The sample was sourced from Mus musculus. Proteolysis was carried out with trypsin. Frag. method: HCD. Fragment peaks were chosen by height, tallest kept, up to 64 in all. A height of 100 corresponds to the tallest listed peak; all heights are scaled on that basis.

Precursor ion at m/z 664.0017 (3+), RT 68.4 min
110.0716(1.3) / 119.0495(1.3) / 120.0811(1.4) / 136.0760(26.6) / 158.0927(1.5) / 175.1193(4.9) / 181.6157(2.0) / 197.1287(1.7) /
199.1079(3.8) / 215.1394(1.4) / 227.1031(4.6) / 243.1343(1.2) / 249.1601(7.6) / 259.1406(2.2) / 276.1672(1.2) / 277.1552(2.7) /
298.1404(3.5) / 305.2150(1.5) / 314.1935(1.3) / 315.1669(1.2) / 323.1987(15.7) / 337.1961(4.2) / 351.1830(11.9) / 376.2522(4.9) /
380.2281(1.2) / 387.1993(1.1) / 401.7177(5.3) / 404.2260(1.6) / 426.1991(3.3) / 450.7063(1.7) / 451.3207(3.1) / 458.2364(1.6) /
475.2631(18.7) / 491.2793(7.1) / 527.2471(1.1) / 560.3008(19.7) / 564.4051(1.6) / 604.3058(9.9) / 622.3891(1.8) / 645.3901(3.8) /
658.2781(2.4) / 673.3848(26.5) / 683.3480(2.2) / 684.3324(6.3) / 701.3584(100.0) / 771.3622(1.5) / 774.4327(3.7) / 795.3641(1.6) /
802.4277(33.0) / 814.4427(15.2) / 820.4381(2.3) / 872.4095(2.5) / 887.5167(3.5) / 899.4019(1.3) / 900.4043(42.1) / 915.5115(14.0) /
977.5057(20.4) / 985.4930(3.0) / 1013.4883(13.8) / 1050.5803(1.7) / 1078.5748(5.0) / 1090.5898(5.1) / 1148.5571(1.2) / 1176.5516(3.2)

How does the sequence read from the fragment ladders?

From precursor m/z 664.0017 and charge 3+, the neutral mass comes to 1988.983 Da.

From the C-terminus, the y series, with water plus one proton (19.018) as its origin:
y1 175.1193: +156.1015 = R
y2 276.1672: +101.0479 = T
y3 404.2260: +128.0588 = Q
y4 475.2631: +71.0371 = A
y5 604.3058: +129.0427 = E
y6 701.3584: +97.0526 = P
y7 814.4427: +113.0843 = L/I
y8 977.5057: +163.0630 = Y
y9 1090.5898: +113.0841 = L/I
From the final y ion to the whole peptide (MH+): 899.40 = a stretch that the mass alone does not identify

b ladder, starting at 1.007 for a proton, read from the N-terminus:
b1 376.2522: +375.2449 = A with the terminal +304.21
b2 491.2793: +115.0271 = D
b3 658.2781: +166.9988 = S(+79.97)
b4 771.3622: +113.0841 = L/I
b5 900.4043: +129.0421 = E
b6 1013.4883: +113.0840 = L/I
b7 1176.5516: +163.0633 = Y

Result: [TMTpro]-ADS[Phospho]IEIYIPEAQTR, 1988.978 Da (calculated). The steps do not tell L from I, so the letters chosen there are not shown by the ladders.

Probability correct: 99%
Peak labels:
y1	175.1193
y2	276.1672
y3	404.2260
y4	475.2631
y5	604.3058
y6	701.3584
y6^2	351.1830
y7	814.4427
y8	977.5057
y9	1090.5898
b1	376.2522
b2	491.2793
b3	658.2781
b4	771.3622
b5	900.4043
b6	1013.4883
b7	1176.5516
y1-17	158.0927
y2-17	259.1406
y3-17	387.1993
y4-17	458.2364
y6-18	683.3480
y6-17	684.3324
b3-98	560.3008
b4-98	673.3848
b5-98	802.4277
b6-98	915.5115
b7-98	1078.5748
a5	872.4095
a6	985.4930
a7	1148.5571
int(PE-28)	199.1079
int(IE-28)	215.1394
int(PE)	227.1031
int(IE)	243.1343
int(IY-28)	249.1601
int(IY)	277.1552
int(PEA)	298.1404
int(PEAQ)	426.1991
int(PEAQT)	527.2471
Imm-Y	136.0760
intact tag	305.2150